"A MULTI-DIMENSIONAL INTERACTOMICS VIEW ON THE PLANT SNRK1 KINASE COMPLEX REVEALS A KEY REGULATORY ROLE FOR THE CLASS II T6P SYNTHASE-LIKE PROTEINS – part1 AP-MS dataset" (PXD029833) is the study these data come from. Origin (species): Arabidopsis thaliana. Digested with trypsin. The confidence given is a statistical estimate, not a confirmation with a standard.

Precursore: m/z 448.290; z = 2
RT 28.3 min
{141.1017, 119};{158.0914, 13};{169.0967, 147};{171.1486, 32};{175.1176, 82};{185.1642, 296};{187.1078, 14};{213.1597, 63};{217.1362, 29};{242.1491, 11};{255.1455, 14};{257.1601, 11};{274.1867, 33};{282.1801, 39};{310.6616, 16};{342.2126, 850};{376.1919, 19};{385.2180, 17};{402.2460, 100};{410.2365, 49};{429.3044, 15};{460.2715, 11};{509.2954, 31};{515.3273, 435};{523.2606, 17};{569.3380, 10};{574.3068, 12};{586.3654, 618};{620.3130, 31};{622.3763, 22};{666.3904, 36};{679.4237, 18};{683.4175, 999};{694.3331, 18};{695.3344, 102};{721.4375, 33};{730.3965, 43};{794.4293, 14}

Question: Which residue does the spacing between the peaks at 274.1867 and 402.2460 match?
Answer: The step is 128.0593; glutamine (Q) has residue mass 128.0586 and matches it.

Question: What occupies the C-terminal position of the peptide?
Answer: Arginine (R)

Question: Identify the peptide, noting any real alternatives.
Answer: LVPALQVR (very strong, 99%)

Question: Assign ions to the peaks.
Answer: 175.1176 -> y1; 274.1867 -> y2; 402.2460 -> y3; 515.3273 -> y4; 586.3654 -> y5; 683.4175 -> y6; 342.2126 -> y6++; 213.1597 -> b2; 158.0914 -> y1-NH3; 257.1601 -> y2-NH3; 385.2180 -> y3-NH3; 569.3380 -> y5-NH3; 666.3904 -> y6-NH3; 185.1642 -> a2; 141.1017 -> int(PA-CO); 169.0967 -> int(PA); 242.1491 -> int(LQ); 282.1801 -> int(PAL); 410.2365 -> int(PALQ)